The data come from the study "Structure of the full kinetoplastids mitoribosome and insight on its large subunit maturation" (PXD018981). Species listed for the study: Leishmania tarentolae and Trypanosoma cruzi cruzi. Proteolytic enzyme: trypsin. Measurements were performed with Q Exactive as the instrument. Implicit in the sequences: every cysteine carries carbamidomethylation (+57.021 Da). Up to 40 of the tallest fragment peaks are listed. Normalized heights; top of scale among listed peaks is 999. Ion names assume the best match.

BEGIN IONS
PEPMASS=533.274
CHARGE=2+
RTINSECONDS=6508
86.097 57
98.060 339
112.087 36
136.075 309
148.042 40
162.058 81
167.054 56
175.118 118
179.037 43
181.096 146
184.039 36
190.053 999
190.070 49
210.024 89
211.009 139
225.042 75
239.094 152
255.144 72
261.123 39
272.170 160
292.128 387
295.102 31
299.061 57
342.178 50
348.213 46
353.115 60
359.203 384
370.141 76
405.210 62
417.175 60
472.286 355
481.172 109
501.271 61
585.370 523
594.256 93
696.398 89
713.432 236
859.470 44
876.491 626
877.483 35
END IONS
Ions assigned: 86.097: immonium L/I | 112.087: immonium R-NH3 | 136.075: immonium Y | 162.058: a1 | 175.118: y1 | 190.053: b1 | 255.144: y2-NH3 | 272.170: y2 | 292.128: int. YQ | 342.178: y3-NH3 | 348.213: y6-H2O(2+) | 353.115: b2 | 359.203: y3 | 405.210: int. YQL | 417.175: b3-CH4SO | 472.286: y4 | 481.172: b3 | 501.271: parent-CH4SO(2+) | 585.370: y5 | 594.256: b4 | 696.398: y6-NH3 | 713.432: y6 | 859.470: y7-NH3 | 876.491: y7
Best candidate: [Acetyl]-M[Oxidation]YQLLSPR, 99%
Chemical formula: C47H76N12O14S
Calculated mass: 1064.5325 Da
Intensity explained: 78%
Cleavages seen: 7 of 7
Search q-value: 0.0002
Observed mass: 1064.533 Da
Residues the ladder does not order: none